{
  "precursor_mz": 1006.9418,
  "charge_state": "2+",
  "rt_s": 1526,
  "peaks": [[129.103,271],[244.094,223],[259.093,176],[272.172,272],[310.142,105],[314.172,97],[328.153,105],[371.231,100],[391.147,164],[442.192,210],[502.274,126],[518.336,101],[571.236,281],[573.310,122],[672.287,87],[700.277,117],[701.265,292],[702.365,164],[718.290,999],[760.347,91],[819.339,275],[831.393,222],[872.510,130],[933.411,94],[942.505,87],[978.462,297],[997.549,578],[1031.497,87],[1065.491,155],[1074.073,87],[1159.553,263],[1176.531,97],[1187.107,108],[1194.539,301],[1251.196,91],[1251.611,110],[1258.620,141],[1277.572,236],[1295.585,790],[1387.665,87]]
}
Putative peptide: KEIMAEEFSETPTENEE (prob. 99%)
Precursor error: +6.1 ppm
Explained intensity: 66%
Taxon: Methanococcus maripaludis
Neutral mass: 2011.869 Da
Peak identities: [(391.15, "y3"), (718.29, "y6"), (819.34, "y7"), (371.23, "b3"), (502.27, "b4"), (573.31, "b5"), (831.39, "b7"), (978.46, "b8"), (1065.49, "b9"), (1194.54, "b10"), (1295.59, "b11"), (933.41, "b16^2"), (259.09, "y2-18"), (700.28, "y6-18"), (701.27, "y6-17"), (1176.53, "b10-18"), (1277.57, "b11-18"), (244.09, "internal EN"), (310.14, "internal ETP-18"), (328.15, "internal ETP"), (442.19, "internal PTEN"), (571.24, "internal PTENE")]

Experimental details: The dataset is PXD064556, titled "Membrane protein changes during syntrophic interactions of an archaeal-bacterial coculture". The study's record names Nitratidesulfovibrio vulgaris str. Hildenborough and Methanococcus maripaludis S2. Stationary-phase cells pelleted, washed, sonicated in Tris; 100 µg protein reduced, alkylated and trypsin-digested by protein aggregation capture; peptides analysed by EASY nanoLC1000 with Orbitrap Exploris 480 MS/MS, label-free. Digestion was done with trypsin. Instrument: Orbitrap Exploris 480; fragmentation: HCD.